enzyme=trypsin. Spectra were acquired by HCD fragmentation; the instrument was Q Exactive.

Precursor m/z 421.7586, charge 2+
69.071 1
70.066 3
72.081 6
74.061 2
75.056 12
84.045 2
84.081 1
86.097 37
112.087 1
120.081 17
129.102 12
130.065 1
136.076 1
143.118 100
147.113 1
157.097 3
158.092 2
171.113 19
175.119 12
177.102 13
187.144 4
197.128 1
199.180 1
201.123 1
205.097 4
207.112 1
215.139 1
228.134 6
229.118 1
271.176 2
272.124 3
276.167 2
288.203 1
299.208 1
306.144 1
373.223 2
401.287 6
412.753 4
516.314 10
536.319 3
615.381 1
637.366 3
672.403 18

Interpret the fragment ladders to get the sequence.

The neutral mass is 841.503 Da for the 2+ precursor at m/z 421.7586.

y ladder (C-terminus first), start = water + proton (19.018):
y1 175.119: +156.101 = R
y2 288.203: +113.084 = L/I
y3 401.287: +113.084 = L/I
y4 516.314: +115.027 = D
y5 615.381: +99.067 = V
y6 672.403: +57.022 = G
MH+ minus the last y ion: 170.11 = a gap consistent with A + V, or G + L/I

With a proton (1.007) as the starting point, the b ladder from the N-terminus reads:
b2 171.113: +170.106 = a gap consistent with A + V, or G + L/I
b3 228.134: +57.021 = G

That gives <gap 170.106>GVDLLR; these steps do not settle the rest. Leu and Ile weigh the same, so both are written L.

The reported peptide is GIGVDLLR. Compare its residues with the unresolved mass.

The gap of 170.106 is GI, calculated 170.106.
Its calculated mass is 841.502 Da, and the precursor gives 841.503.

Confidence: 0.99
Interpreted peaks: {"immonium V": 72.081, "immonium L/I": 86.097, "immonium R-NH3": 112.087, "internal GV-CO": 129.102, "a2": 143.118, "internal GV": 157.097, "y1-NH3": 158.092, "b2": 171.113, "y1": 175.119, "internal DL-CO": 201.123, "b3": 228.134, "internal DL": 229.118, "y2-NH3": 271.176, "internal GVD": 272.124, "y2": 288.203, "y3": 401.287, "precursor-H2O^2": 412.753, "y4": 516.314, "y5": 615.381, "y6": 672.403}